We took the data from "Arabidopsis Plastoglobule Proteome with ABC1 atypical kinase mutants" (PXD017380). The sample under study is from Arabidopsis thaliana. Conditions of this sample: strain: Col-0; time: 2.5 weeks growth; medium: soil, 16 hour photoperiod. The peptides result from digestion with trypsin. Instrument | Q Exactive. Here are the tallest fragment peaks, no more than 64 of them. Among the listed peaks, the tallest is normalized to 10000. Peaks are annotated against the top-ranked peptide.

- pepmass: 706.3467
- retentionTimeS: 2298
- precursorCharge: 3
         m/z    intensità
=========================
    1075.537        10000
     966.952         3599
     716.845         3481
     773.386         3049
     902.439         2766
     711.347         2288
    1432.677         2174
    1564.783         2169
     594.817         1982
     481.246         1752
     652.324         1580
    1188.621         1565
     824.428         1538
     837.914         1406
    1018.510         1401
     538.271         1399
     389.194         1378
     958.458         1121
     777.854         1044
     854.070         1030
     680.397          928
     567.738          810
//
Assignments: y(6) (711.35) | y(7) (824.43) | y(8)++ (481.25) | y(9) (1018.51) | y(10) (1075.54) | y(10)++ (538.27) | y(11) (1188.62) | y(11)++ (594.82) | y(12)++ (652.32) | y(13) (1432.68) | y(13)++ (716.85) | y(14)++ (773.39) | y(15)++ (837.91) | y(16)++ (902.44) | y(17)++ (966.95)
Top candidate: ALEEEIEDIGGHLNAYTSR
Confidence in the match: 0.99
PTMs: none; Molecular formula: C90H141N25O34; Precursor mass error: +5.2 ppm; Intensity explained: 83%; Bonds covered: 12 of 18; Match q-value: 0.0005; Precursor neutral mass: 2116.018 Da; Residues the ladder does not order: A1-L2, N14-R19